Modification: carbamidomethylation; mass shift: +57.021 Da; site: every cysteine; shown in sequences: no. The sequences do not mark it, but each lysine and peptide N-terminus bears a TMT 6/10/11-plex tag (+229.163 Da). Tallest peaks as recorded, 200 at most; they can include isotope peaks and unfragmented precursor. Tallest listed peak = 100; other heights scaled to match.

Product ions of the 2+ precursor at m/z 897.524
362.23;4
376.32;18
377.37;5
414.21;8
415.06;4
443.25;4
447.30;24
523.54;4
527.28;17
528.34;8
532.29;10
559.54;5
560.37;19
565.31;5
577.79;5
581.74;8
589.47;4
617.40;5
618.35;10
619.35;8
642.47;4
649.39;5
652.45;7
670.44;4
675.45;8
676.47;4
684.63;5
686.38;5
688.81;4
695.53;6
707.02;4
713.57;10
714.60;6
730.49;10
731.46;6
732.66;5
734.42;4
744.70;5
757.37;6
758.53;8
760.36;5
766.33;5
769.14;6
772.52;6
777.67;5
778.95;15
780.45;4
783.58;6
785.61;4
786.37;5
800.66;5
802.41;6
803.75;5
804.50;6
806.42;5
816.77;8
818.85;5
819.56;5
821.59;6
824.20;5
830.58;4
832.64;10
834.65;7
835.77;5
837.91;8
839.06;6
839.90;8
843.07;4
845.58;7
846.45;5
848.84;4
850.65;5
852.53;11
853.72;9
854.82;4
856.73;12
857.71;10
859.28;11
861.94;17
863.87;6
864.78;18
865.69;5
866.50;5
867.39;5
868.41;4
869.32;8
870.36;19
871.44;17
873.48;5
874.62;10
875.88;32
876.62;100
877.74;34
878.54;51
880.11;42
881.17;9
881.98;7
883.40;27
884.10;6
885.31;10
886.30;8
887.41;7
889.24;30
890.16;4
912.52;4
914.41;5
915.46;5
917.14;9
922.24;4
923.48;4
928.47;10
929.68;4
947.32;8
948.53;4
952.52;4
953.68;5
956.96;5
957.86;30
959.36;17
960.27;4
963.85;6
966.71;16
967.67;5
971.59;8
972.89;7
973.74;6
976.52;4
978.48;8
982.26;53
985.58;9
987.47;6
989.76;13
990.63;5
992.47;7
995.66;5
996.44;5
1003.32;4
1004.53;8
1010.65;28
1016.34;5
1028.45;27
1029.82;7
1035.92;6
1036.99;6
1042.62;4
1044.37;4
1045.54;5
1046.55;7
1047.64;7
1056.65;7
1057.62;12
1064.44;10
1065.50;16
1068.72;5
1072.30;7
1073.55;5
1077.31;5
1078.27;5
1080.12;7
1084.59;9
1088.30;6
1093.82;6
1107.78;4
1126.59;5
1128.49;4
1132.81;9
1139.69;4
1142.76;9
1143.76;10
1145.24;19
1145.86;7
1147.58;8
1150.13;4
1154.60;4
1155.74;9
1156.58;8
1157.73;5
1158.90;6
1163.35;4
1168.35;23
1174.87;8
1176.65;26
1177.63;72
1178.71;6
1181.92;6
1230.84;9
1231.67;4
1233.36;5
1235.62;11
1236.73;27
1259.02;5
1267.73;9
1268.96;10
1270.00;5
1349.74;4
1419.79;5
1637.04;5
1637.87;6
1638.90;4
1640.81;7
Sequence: STFSPISDIGLAK - 90%
Formula: C76[13C]8H138N16[15N]2O24 | Share of listed intensity explained: 10% | Bonds covered: 7 of 12 | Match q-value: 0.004 | Order not shown by the fragments: S1-F3, P5-D8
Peak assignments: 376.32 = y(1) | 377.37 = y(1)+i | 447.30 = y(2) | 560.37 = y(3) | 565.31 = b(3) | 617.40 = y(4) | 652.45 = b(4) | 730.49 = y(5) | 1046.55 = b(8)-H2O | 1064.44 = b(8) | 1142.76 = y(9) | 1177.63 = b(9) | 1178.71 = b(9)+i

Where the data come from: Species: Homo sapiens. Sample conditions: fraction: 18. The protease here was trypsin. These are CID spectra acquired on Orbitrap Fusion Lumos. Fragment masses are of low resolution, good to about 0.5 m/z.